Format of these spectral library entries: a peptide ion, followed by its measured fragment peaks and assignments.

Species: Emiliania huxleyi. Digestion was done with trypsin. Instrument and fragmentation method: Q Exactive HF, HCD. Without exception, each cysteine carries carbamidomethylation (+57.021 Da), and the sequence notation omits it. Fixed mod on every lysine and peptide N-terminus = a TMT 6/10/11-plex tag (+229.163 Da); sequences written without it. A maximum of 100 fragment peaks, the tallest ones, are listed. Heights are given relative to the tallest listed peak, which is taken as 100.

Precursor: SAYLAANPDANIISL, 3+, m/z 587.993
215.128 (100)
230.171 (70) [tag ion]
219.134 (58) [y2]
173.129 (41)
132.102 (38) [y1]
664.387 (38) [b4]
551.303 (37) [b3]
213.087 (33)
120.081 (27)
398.167 (25) [int ANPD]
376.276 (25)
735.424 (24) [b5]
248.181 (22)
201.124 (22) [y2-H2O]
388.240 (18) [b2]
284.124 (15) [int PDA]
920.505 (15) [b7]
806.462 (14) [b6]
186.088 (11)
558.283 (10)
343.255 (8)
169.134 (7)
185.092 (7)
317.202 (7) [b1]
263.192 (7)
107.086 (7)
259.154 (6)
368.216 (6)
458.281 (6)
377.239 (6)
136.076 (6) [imm(Y)]
115.087 (5)
175.119 (5)
511.251 (5) [int PDANI]
380.157 (5)
644.398 (5)
523.309 (5) [a3]
132.012 (5)
167.082 (5)
186.153 (4)
381.141 (4)
195.077 (4)
353.146 (4)
212.103 (4)
360.245 (4) [a2]
600.393 (4)
483.257 (4)
183.113 (4)
442.323 (4)
204.033 (4)
188.160 (4)
200.140 (4)
143.082 (4)
173.150 (4)
238.119 (4)
293.077 (3)
229.119 (3)
141.066 (3)
228.135 (3)
158.093 (3)
636.394 (3) [a4]
227.103 (3)
315.260 (3)
303.181 (3)
183.149 (3)
133.086 (3)
650.336 (3)
466.230 (3)
335.136 (3)
155.118 (3)
513.360 (3)
257.125 (3) [int AAN]
301.114 (3) [int DAN]
826.486 (3)
199.108 (2)
201.112 (2)
299.172 (2) [int ANI]
892.509 (2) [a7]
473.329 (2)
310.104 (2)
229.167 (2)
400.276 (2)
495.184 (2)
159.092 (2)
489.361 (2)
292.093 (2)
176.160 (2)
715.434 (2)
169.061 (2)
849.459 (2)
125.096 (2)
289.208 (2) [a1]
512.211 (2)
199.181 (2)
139.087 (2)
1405.702 (2)
447.314 (2)
327.130 (2) [int NPD]
169.097 (2)
102.056 (2)
Conf.: 0.99

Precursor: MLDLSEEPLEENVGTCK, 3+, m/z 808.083
230.171 (100) [tag ion]
376.276 (45) [y1]
183.149 (42)
694.376 (42) [y4]
589.322 (33) [b3]
536.307 (24) [y2]
211.144 (24)
1047.524 (20) [b7]
241.082 (15)
340.187 (14) [int EPL]
918.481 (13) [b6]
175.119 (13)
248.181 (13)
702.406 (12) [b4]
136.076 (12)
637.355 (11) [y3]
343.255 (11)
361.211 (11) [b1]
430.287 (10)
529.355 (10)
315.259 (10)
120.081 (9)
259.093 (9)
188.160 (8)
102.055 (8) [imm(E)]
331.218 (8)
474.295 (7) [b2]
789.438 (7) [b5]
186.153 (7)
173.150 (7)
414.292 (7)
199.072 (7)
243.134 (7)
176.160 (7)
355.125 (7)
226.082 (7)
771.428 (7) [b5-H2O]
433.297 (6)
186.124 (6)
469.230 (6) [int EEPL]
449.792 (6)
227.103 (6)
215.139 (6)
110.072 (5)
155.082 (5)
338.686 (5) [y4-H2O(2+)]
268.657 (5) [y2(2+)]
213.087 (5)
676.365 (5) [y4-H2O]
273.213 (5)
181.098 (5)
571.366 (4)
197.129 (4)
169.097 (4)
167.082 (4)
317.203 (4)
195.077 (4)
158.093 (4)
185.092 (4)
214.119 (4)
333.216 (4) [a1]
900.471 (3) [b6-H2O]
141.102 (3)
229.167 (3)
217.082 (3)
288.203 (3)
159.092 (3)
612.374 (3)
583.273 (3) [int PLEEN]
313.244 (3)
1406.559 (3)
298.140 (3)
181.061 (3)
199.108 (3)
116.071 (3)
793.443 (3) [y5]
169.134 (3)
501.288 (3)
287.192 (3)
244.093 (3)
280.130 (3)
642.440 (3)
301.208 (3)
907.486 (3) [y6]
1019.527 (3) [a7]
212.103 (3)
115.087 (3)
450.740 (3)
183.113 (3)
337.115 (3)
693.374 (3)
345.197 (3)
386.261 (2)
351.190 (2)
159.077 (2)
372.177 (2) [int LEE]
201.123 (2)
436.742 (2)
209.092 (2)
301.244 (2)
Conf.: 0.99

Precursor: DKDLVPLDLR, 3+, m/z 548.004
288.203 (100) [y2]
409.245 (82) [b3(2+)]
175.119 (36) [y1]
465.787 (26) [b4(2+)]
230.170 (21) [tag ion]
271.177 (13) [y2-NH3]
515.321 (13) [b5(2+)]
326.171 (12) [int PLD]
156.113 (10)
183.149 (10) [int PL-CO]
158.093 (10) [y1-NH3]
501.324 (9)
408.743 (9)
376.276 (7)
345.197 (6) [b1]
373.252 (6)
211.144 (5) [int PL]
451.790 (5)
677.904 (4) [b8(2+)]
817.484 (4) [b3]
253.166 (4)
248.181 (4)
662.366 (4)
473.293 (4) [int KD]
613.366 (4) [y5]
930.568 (3) [b4]
157.109 (3) [y1-H2O]
1029.636 (3) [b5]
228.171 (3)
120.081 (3)
229.155 (3)
173.150 (2)
116.071 (2)
273.213 (2)
825.520 (2) [y7]
660.354 (2)
115.087 (2)
351.191 (2)
1001.640 (2) [a5]
465.285 (2)
874.519 (2)
351.731 (2) [b2(2+)]
514.820 (2)
360.244 (2)
201.124 (2)
270.193 (2) [y2-H2O]
112.087 (2) [imm(R-NH3)]
188.160 (2)
337.734 (2)
186.153 (2)
110.072 (2)
433.298 (2)
659.356 (2)
657.450 (2)
588.319 (2)
358.229 (1)
217.119 (1)
247.197 (1)
775.451 (1)
156.123 (1)
685.444 (1) [int KDLV]
254.150 (1)
1199.677 (1)
169.134 (1)
563.848 (1) [b6(2+)]
873.510 (1)
872.507 (1)
596.341 (1) [y5-NH3]
Conf.: 0.99

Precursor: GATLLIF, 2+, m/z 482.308
572.361 (100) [b4]
120.081 (85) [imm(F)]
459.277 (77) [b3]
166.087 (37) [y1]
230.171 (31) [tag ion]
544.366 (29) [a4]
116.071 (26)
685.445 (26) [b5]
136.076 (20)
248.181 (19)
358.229 (17) [b2]
554.351 (16) [b4-H2O]
441.266 (16) [b3-H2O]
415.251 (14)
605.350 (11)
431.282 (11) [a3]
528.335 (9)
657.450 (8) [a5]
330.234 (7) [a2]
343.255 (7)
287.192 (7) [b1]
490.323 (6)
279.171 (6) [y2]
571.356 (5)
199.181 (4)
500.340 (4)
103.055 (4)
657.421 (4)
544.339 (4)
315.260 (4)
543.335 (4)
367.316 (3)
458.274 (3)
430.250 (3)
526.356 (2)
543.363 (2)
376.276 (2)
188.160 (2)
186.153 (2)
119.050 (2)
184.074 (2)
415.288 (2)
656.418 (2)
184.097 (2)
462.328 (2)
273.213 (1)
Conf.: 0.98

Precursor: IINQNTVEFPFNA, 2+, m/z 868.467
217.134 (100)
120.081 (56) [imm(F)]
230.171 (51) [tag ion]
245.129 (49)
360.156 (32)
233.129 (28)
448.264 (24)
359.172 (23) [int PFN]
343.255 (22) [b1]
456.339 (18) [b2]
136.076 (17)
204.098 (17) [y2]
187.072 (16) [y2-NH3]
448.220 (16) [y4]
170.045 (14)
656.393 (13)
376.276 (13)
201.087 (13)
570.382 (12) [b3]
262.119 (12)
315.260 (12) [a1]
261.124 (12)
248.181 (11)
698.441 (10) [b4]
457.269 (9)
124.040 (8)
769.478 (8)
439.751 (8)
812.483 (8) [b5]
895.522 (8) [b6-H2O]
159.092 (8)
431.193 (7) [y4-NH3]
110.072 (7)
183.150 (6)
913.530 (6) [b6]
585.357 (6)
167.082 (5)
351.167 (5) [y3]
265.118 (5)
472.272 (5)
390.166 (5)
185.092 (5)
186.088 (5) [y2-H2O]
169.097 (5)
175.119 (5)
155.082 (5)
198.088 (5)
211.144 (5)
201.124 (4)
145.061 (4)
103.055 (4)
217.098 (4)
173.129 (4)
1141.645 (4) [b8]
229.119 (4)
587.408 (4)
188.160 (4)
186.153 (4)
156.077 (4)
322.140 (4)
182.082 (3)
334.140 (3) [y3-NH3]
213.087 (3)
483.802 (3)
141.102 (3)
159.077 (3)
173.150 (3)
132.081 (3)
314.150 (3)
169.134 (3)
361.149 (3)
479.214 (3)
249.124 (3)
358.229 (3)
229.155 (3)
197.129 (3)
158.093 (3)
245.093 (3)
176.160 (3)
1012.600 (3) [b7]
377.182 (3)
273.213 (3)
1406.261 (3)
199.072 (3)
293.113 (3)
367.198 (3)
670.446 (3) [a4]
372.245 (3)
157.097 (3)
183.113 (3)
475.287 (3)
231.113 (3)
484.294 (3)
216.098 (2)
263.103 (2)
229.167 (2)
428.345 (2) [a2]
557.362 (2)
217.082 (2)
425.753 (2)
Conf.: 0.99

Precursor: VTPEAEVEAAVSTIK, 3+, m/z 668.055
376.276 (100) [y1]
230.171 (70) [tag ion]
856.462 (65) [b6]
489.360 (32) [y2]
120.081 (29)
656.382 (27) [b4]
428.735 (26)
229.119 (24)
201.087 (21)
217.119 (20)
478.269 (19)
677.441 (18) [y4]
727.420 (18) [b5]
136.076 (17)
430.287 (15) [b2]
248.181 (15)
364.213 (14)
590.408 (12) [y3]
102.056 (12) [imm(E)]
343.255 (11)
175.119 (10)
201.124 (8)
329.239 (8) [b1]
183.113 (8)
155.082 (7)
641.418 (7)
169.097 (7)
955.533 (6) [b7]
199.108 (6)
542.791 (6)
620.346 (5)
227.103 (5)
141.102 (5)
197.129 (5)
183.150 (5)
159.092 (5)
167.082 (5)
173.150 (5)
143.118 (5)
169.134 (5)
157.097 (5)
626.370 (5)
433.298 (4)
301.244 (4) [a1]
414.292 (4)
315.260 (4)
229.167 (4)
776.510 (4) [y5]
188.160 (4)
359.249 (4) [y1-NH3]
447.313 (4)
211.108 (4)
254.114 (4)
300.156 (4) [int AEV]
173.092 (4)
171.113 (4)
110.072 (4)
166.086 (4)
186.153 (4)
400.727 (4)
297.156 (4)
183.077 (4)
187.072 (4)
187.108 (4)
238.119 (3)
158.093 (3)
1017.543 (3)
273.213 (3)
518.317 (3)
739.455 (3)
386.260 (3)
211.145 (3)
226.119 (3)
185.092 (3)
254.150 (3)
284.125 (3)
184.061 (3)
800.448 (3)
375.273 (3)
301.208 (3)
187.144 (3)
263.192 (3)
181.097 (3)
213.087 (3)
279.098 (3)
199.181 (3)
340.151 (3)
143.082 (3)
331.254 (3)
455.267 (3)
716.378 (3)
328.695 (3)
271.185 (3)
133.043 (3)
400.276 (3)
542.351 (3)
412.276 (3) [b2-H2O]
335.692 (3)
171.077 (2)
176.160 (2)
Conf.: 0.99